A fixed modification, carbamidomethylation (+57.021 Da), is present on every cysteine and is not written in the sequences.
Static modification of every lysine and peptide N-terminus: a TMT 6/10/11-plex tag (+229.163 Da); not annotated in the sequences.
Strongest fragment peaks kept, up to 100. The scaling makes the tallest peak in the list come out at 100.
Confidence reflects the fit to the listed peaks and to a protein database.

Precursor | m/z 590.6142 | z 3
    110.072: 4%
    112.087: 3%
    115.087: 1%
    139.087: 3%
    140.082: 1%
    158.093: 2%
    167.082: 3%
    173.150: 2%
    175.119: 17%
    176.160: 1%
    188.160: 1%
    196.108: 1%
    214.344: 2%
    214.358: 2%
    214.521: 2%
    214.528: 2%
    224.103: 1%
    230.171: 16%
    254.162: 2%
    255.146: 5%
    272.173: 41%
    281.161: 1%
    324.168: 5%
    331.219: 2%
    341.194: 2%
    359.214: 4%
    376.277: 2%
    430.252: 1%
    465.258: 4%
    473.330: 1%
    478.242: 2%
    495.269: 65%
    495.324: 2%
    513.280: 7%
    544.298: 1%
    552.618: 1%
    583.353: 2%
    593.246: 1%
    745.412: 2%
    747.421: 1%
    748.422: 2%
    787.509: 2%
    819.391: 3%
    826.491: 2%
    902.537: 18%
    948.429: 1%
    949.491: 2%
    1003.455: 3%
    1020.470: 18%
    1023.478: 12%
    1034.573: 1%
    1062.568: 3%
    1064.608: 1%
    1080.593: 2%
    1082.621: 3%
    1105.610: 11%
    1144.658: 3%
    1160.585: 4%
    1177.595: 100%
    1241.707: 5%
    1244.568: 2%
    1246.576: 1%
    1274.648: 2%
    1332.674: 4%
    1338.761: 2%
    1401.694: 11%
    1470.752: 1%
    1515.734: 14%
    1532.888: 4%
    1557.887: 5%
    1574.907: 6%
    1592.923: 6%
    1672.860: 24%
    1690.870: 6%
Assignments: 112.087: immonium R-NH3 | 158.093: y1-NH3 | 175.119: y1 | 230.171: cleaved tag | 254.162: y2-H2O | 255.146: y2-NH3 | 272.173: y2 | 331.219: a1 | 341.194: y3-H3PO4 | 359.214: b1 | 430.252: b2 | 495.269: y5-H3PO4 | 593.246: y5 | 787.509: b3 | 902.537: b4 | 1034.573: a5 | 1062.568: b5 | 1177.595: b6 | 1274.648: b7
Peptide matches:
1. EAKDCDPGS(ph)PR [0.99]
Modified residues: phosphorylation on S9 | Precursor mass error: -0.7 ppm | Share of listed intensity explained: 57% | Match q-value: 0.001

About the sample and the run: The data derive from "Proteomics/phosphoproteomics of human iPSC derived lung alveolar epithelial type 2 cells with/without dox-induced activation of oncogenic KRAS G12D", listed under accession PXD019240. Species of origin: Homo sapiens. Recorded for this sample: strain: iPSC line with NKX2-1 GFP and SFTPC tdTomato reporters; material: iPSC-derived alveolar epithelial type 2 cells; genotype: doxycycline-inducible KRAS G12D in AAVS1; extract: phosphopeptide enrichment; tmt mix: doxycycline vs vehicle. The protein sample was treated with trypsin for digestion. The mass spectrometer was Q Exactive HF-X. Note that fragments of known charge are reported as if singly charged.